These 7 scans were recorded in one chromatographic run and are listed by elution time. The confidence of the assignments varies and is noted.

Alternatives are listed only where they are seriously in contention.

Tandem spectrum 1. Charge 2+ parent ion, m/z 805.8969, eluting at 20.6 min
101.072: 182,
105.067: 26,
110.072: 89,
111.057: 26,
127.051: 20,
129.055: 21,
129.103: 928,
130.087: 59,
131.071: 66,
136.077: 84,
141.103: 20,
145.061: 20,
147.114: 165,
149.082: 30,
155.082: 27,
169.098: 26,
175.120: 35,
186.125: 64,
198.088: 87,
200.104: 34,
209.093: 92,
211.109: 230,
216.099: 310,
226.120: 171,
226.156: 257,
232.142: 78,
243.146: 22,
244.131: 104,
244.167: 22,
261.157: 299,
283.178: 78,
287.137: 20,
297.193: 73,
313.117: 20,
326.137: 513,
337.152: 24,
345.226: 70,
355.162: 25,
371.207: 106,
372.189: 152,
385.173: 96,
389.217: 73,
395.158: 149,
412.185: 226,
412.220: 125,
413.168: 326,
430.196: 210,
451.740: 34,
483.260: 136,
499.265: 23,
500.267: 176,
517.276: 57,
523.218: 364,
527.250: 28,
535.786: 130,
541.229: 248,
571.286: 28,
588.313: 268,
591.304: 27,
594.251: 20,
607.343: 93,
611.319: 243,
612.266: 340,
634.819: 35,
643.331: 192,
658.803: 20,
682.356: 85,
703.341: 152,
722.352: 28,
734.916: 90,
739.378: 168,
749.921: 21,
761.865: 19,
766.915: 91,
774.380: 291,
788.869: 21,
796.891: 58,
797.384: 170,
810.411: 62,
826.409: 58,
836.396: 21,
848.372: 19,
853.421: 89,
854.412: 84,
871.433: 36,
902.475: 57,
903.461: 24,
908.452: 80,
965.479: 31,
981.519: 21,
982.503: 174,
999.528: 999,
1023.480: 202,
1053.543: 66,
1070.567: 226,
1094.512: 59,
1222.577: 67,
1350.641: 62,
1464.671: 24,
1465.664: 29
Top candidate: LN[-17.0265]DSQAPKADAQQNK - leaning
Peak assignments: 101.072: imm. Q | 129.103: y1-H2O | 130.087: y1-NH3 | 141.103: internal-AP-CO | 147.114: y1 | 169.098: internal-AP | 198.088: internal-SQ-H2O | 200.104: internal-QA | 211.109: b2 | 216.099: internal-SQ | 226.156: internal-PK | 243.146: y2-H2O | 244.131: y2-NH3 | 261.157: y2 | 287.137: internal-SQA | 297.193: internal-APK | 326.137: b3 | 371.207: y3-H2O | 372.189: y3-NH3 | 385.173: a4 | 389.217: y3 | 395.158: b4-H2O | 412.220: internal-PKAD | 413.168: b4 | 451.740: y8++ | 483.260: internal-PKADA | 499.265: y4-H2O | 500.267: y9++ | 517.276: y4 | 523.218: b5-H2O | 535.786: y10++ | 541.229: b5 | 571.286: y5-NH3 | 588.313: y5 | 591.304: y11-NH3++ | 594.251: b6-H2O | 611.319: internal-PKADAQ | 612.266: b6 | 634.819: y12-NH3++ | 643.331: y12++ | 703.341: y6 | 774.380: y7 | 796.891: parent-H2O++ | 797.384: parent-NH3++ | 902.475: y8 | 908.452: b9 | 981.519: y9-H2O | 982.503: y9-NH3 | 999.528: y9 | 1023.480: b10 | 1053.543: y10-NH3 | 1070.567: y10 | 1094.512: b11 | 1222.577: b12 | 1350.641: b13 | 1464.671: b14 | 1465.664: b14 isotope

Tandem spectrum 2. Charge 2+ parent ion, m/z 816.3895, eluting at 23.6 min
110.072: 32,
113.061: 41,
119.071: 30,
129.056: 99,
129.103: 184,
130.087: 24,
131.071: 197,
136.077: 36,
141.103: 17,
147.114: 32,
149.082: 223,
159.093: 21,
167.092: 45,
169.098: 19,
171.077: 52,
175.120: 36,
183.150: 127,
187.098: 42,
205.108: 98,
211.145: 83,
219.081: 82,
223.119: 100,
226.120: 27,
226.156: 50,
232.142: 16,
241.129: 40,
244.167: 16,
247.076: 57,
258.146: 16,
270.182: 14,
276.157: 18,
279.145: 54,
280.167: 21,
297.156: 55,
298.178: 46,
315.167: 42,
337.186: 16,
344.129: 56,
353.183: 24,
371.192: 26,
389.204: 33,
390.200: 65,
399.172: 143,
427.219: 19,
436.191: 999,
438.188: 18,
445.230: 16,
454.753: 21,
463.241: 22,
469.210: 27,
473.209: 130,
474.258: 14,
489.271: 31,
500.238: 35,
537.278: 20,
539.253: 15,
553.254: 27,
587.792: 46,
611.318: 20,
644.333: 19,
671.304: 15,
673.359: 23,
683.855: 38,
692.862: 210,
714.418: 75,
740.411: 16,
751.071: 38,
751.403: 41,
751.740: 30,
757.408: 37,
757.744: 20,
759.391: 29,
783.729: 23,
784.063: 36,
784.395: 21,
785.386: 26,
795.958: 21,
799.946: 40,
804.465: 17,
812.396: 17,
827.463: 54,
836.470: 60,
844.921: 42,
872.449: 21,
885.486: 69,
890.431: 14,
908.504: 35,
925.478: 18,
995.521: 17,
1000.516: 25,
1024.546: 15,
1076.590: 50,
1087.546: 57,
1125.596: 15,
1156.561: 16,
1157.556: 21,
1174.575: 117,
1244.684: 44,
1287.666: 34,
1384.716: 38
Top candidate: DMPLSSDGNPKVNEK selected as M+1 - fairly confident
Order not fixed by the main ion series: D1-M2, G8-N9, P10-K11
Peak assignments: 129.103: y1-H2O | 130.087: y1-NH3 | 147.114: y1 | 219.081: a2 | 247.076: b2 | 258.146: y2-H2O | 276.157: y2 | 280.167: internal-PLS-H2O | 298.178: internal-PLS | 344.129: b3 | 390.200: y3 | 489.271: y4 | 500.238: internal-PLSSD | 587.792: y11++ | 644.333: y12++ | 683.855: y13-H2O++ | 692.862: y13++ | 714.418: y6 | 885.486: y8 | 1000.516: y9 | 1087.546: y10 | 1156.561: y11-H2O | 1157.556: y11-NH3 | 1174.575: y11 | 1287.666: y12 | 1384.716: y13

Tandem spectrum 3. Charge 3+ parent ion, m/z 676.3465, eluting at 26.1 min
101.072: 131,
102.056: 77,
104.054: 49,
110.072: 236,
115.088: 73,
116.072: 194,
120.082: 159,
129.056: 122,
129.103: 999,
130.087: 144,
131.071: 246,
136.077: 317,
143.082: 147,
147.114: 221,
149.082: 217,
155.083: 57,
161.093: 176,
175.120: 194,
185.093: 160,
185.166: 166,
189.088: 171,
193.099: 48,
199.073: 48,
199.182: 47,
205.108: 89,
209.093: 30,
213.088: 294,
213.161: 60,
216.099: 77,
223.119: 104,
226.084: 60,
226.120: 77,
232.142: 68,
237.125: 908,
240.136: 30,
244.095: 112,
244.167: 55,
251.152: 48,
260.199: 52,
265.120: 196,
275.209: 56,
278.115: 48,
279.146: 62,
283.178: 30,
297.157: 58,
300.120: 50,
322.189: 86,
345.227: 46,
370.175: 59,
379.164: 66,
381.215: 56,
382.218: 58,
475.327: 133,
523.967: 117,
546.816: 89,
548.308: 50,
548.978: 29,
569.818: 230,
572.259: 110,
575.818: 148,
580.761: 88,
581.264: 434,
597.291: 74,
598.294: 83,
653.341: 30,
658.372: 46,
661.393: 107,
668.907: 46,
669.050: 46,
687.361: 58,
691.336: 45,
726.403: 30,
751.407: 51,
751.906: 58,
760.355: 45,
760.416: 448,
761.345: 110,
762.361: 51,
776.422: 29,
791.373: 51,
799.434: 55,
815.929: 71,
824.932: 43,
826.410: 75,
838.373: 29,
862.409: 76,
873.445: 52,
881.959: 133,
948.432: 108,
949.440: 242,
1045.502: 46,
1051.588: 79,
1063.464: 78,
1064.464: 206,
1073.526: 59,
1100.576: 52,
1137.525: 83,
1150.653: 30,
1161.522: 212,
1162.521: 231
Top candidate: TYNEPGSQVFKDAN[+0.9840]SIKK - confident
Order not fixed by the main ion series: T1-Y2, P5-Q8, F10-K11, A13-N14, S15-I16
Peak assignments: 101.072: imm. Q | 102.056: imm. E | 120.082: imm. F | 129.103: y1-H2O | 130.087: y1-NH3 | 136.077: imm. Y | 147.114: y1 | 237.125: a2 | 265.120: b2 | 275.209: y2 | 370.175: internal-PGSQ | 379.164: b3 | 475.327: y4 | 661.393: y6 | 751.407: y14-H2O++ | 751.906: y14-NH3++ | 760.416: y14++ | 776.422: y7 | 815.929: y15-H2O++ | 824.932: y15++ | 873.445: y16-NH3++ | 881.959: y16++ | 1051.588: y9 | 1150.653: y10

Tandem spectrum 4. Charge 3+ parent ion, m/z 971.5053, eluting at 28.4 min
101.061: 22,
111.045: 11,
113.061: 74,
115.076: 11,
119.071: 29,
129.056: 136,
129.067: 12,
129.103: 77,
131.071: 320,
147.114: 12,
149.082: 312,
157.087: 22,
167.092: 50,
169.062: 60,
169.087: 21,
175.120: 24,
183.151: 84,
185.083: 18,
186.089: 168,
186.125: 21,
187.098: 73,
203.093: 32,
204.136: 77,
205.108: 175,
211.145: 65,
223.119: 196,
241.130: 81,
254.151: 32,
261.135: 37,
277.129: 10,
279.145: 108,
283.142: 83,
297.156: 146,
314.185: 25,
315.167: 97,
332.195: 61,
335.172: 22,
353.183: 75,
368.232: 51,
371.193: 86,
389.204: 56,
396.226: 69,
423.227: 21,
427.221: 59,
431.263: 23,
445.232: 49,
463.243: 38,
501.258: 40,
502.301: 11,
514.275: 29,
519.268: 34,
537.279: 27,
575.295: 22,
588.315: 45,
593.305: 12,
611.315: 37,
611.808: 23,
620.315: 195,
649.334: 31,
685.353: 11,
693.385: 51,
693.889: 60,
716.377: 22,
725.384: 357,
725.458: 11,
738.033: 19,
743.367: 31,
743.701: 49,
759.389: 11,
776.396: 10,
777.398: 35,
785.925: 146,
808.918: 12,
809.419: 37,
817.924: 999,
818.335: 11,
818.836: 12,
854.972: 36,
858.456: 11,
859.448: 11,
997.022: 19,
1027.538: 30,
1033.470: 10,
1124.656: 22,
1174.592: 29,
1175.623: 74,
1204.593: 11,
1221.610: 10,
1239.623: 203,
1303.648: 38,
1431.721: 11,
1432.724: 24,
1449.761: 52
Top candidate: AQ[+0.9840]IMAYKMLARGQPLPDHLQM[+15.9949]AVQGK - tentative; or AQIMAYKMLARGQ[+0.9840]PLPDHLQM[+15.9949]AVQGK - doubtful; or AQIMAYKMLARGQPLPDHLQM[+15.9949]AVQGK selected as M+1 - doubtful
Either deamidation, or the instrument picked a heavier isotope.
Peak assignments (best match): 129.103: y1-H2O | 147.114: y1 | 186.125: y2-H2O | 204.136: y2 | 283.142: internal-GQP | 314.185: y3-H2O | 315.167: y3-NH3 | 332.195: y3 | 389.204: y7++ | 396.226: internal-GQPL | 423.227: internal-PLPD | 431.263: y4 | 502.301: y5 | 514.275: y9++ | 588.315: y11-CH4SO++ | 611.315: y11-H2O++ | 620.315: y11++ | 649.334: y6 | 693.385: y13-CH4SO++ | 693.889: y13-CH4SO++ isotope | 716.377: y13-H2O++ | 725.384: y13++ | 777.398: y7 | 785.925: y15-CH4SO++ | 808.918: y15-H2O++ | 817.924: y15++ | 1027.538: y9 | 1175.623: y11-CH4SO | 1221.610: y11-H2O | 1239.623: y11 | 1432.724: y13-NH3 | 1449.761: y13

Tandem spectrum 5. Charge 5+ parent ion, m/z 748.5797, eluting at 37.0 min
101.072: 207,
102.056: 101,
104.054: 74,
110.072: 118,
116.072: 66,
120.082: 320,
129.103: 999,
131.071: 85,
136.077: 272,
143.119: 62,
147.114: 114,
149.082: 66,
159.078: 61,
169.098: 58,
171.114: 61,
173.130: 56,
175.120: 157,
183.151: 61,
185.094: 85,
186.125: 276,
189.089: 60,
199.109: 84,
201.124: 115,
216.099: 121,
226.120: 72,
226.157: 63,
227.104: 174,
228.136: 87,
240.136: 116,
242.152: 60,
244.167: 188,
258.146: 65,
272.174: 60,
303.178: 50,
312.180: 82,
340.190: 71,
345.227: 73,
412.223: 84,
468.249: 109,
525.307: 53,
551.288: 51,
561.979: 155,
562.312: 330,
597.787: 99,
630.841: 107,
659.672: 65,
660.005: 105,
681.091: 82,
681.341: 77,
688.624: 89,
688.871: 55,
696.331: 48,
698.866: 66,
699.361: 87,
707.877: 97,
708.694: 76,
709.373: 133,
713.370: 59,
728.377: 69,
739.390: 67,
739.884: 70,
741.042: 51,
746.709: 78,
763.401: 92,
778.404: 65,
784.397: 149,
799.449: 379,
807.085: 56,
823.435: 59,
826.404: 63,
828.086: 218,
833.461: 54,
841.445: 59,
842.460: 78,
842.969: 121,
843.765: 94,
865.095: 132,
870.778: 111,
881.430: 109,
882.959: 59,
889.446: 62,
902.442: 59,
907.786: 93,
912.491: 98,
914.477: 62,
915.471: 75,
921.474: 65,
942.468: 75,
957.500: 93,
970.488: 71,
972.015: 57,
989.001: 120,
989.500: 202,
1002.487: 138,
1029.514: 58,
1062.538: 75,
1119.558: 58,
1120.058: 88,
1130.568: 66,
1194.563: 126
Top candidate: GKPELQTSASQQMLNFPDKGKEKPTDM[+15.9949]QNFGLR selected as M+2 - fairly confident; or GKPELQTSASQQMLN[+0.9840]FPDKGKEKPTDM[+15.9949]QNFGLR selected as M+1 - doubtful
Either deamidation, or the instrument picked a heavier isotope.
Order not fixed by the main ion series: G1-K2, P3-E4, Q6-S8, S10-Q11, P17-D18, K19-K23, P24-T25, M27-F30, G31-L32
Peak assignments (best match): 101.072: imm. Q | 102.056: imm. E | 104.054: imm. M | 120.082: imm. F | 169.098: b2-NH3 | 175.120: y1 | 186.125: b2 | 340.190: internal-PEL | 345.227: y3 | 412.223: b4 | 468.249: internal-PELQ | 525.307: b5 | 597.787: y10++ | 659.672: y17+++ | 660.005: y17+++ isotope | 708.694: y18+++ | 746.709: y19+++ | 784.397: y20+++ | 823.435: b8-H2O | 828.086: y21+++ | 841.445: b8 | 870.778: y22+++ | 881.430: y7 | 882.959: y15++ | 912.491: b9 | 914.477: b25+++ | 942.468: y24+++ | 989.001: y17++ | 989.500: y17++ isotope | 1062.538: y18++ | 1119.558: y19++ | 1120.058: y19++ isotope | 1130.568: y10-CH4SO | 1194.563: y10

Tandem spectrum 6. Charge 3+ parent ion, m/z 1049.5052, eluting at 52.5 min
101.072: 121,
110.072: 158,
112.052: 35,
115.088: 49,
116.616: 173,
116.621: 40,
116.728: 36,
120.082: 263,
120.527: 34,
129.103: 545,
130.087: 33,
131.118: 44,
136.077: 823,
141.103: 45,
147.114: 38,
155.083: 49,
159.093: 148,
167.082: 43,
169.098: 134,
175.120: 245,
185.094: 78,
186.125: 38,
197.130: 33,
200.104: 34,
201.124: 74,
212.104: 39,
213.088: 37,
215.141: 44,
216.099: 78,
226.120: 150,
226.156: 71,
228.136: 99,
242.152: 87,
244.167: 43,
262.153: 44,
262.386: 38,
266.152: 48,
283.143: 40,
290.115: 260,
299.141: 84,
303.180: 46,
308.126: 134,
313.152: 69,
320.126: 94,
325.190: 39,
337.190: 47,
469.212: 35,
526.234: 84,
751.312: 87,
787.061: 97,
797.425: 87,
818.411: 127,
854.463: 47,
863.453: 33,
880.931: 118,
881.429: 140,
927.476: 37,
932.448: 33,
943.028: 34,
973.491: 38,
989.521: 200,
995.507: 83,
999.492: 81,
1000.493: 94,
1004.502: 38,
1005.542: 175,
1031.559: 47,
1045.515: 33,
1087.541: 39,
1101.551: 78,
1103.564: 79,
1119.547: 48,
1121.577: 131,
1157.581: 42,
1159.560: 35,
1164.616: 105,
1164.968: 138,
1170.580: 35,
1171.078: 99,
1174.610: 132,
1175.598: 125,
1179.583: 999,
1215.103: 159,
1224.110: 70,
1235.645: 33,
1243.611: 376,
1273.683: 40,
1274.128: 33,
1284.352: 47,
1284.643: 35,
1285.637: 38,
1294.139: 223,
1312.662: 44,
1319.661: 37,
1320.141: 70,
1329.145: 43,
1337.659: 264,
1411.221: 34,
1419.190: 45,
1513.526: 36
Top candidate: GSYYSTGAPSGQTELSQERQNLFTGYFR selected as M+2 - fairly confident
Order not fixed by the main ion series: G1-Y3, P9-S10, G11-F27
Peak assignments: 101.072: imm. Q | 120.082: imm. F | 136.077: imm. Y | 141.103: internal-AP-CO | 167.082: internal-PS-H2O | 169.098: internal-AP | 175.120: y1 | 185.094: internal-PS | 201.124: internal-LS | 216.099: internal-SQ | 226.120: internal-GAP | 228.136: internal-NL | 290.115: b3-H2O | 308.126: b3 | 313.152: internal-GAPS | 469.212: internal-FTGY | 1000.493: y8-NH3 | 1087.541: y18++ | 1170.580: y20-H2O++ | 1171.078: y20-NH3++ | 1179.583: y20++ | 1215.103: y21++ | 1243.611: y22++ | 1285.637: y23-NH3++ | 1294.139: y23++ | 1329.145: y24-NH3++ | 1337.659: y24++ | 1419.190: y25++

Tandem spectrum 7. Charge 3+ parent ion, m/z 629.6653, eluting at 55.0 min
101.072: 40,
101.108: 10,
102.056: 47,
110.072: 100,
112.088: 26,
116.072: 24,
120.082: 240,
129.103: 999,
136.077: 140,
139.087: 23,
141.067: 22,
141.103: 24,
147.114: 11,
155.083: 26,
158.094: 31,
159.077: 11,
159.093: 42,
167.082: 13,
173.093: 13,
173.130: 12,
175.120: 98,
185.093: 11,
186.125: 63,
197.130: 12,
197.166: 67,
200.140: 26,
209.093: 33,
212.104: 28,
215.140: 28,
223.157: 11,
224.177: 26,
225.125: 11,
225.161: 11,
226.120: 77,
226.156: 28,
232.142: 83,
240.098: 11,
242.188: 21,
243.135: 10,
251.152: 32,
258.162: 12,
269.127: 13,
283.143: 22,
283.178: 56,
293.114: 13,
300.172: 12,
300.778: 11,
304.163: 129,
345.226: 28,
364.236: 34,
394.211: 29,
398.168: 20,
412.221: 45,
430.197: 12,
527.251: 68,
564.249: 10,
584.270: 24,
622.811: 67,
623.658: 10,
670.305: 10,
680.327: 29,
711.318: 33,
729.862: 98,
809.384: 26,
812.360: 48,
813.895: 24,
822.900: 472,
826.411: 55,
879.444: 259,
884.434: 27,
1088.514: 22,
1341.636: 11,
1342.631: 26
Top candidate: KLWVDRYLTFMEER selected as M+1 - confident
Order not fixed by the main ion series: Y7-L8, M11-E12
Peak assignments: 101.108: a1 | 102.056: imm. E | 112.088: imm. R-NH3 | 120.082: imm. F | 136.077: imm. Y | 158.094: y1-NH3 | 159.093: imm. W | 175.120: y1 | 197.130: internal-LT-H2O | 215.140: internal-LT | 224.177: b2-H2O | 225.161: b2-NH3 | 242.188: b2 | 300.172: internal-LW | 304.163: y2 | 398.168: y6-NH3++ | 564.249: y4 | 622.811: y9++ | 623.658: parent-NH3+++ | 680.327: y10++ | 711.318: y5 | 729.862: y11++ | 812.360: y6 | 813.895: y12-H2O++ | 822.900: y12++ | 879.444: y13++ | 1088.514: y8 | 1341.636: y10-H2O | 1342.631: y10-H2O isotope

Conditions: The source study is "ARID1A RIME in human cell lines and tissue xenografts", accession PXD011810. The sample analysed here came from Homo sapiens. Recorded for this sample: treatment: BRG1 immunoprecipitation; extract: chromatin-bound proteins (RIME); method: Q Exactive HF, data-dependent MS2, label-free. Proteins were digested with trypsin. Spectra were acquired by HCD fragmentation.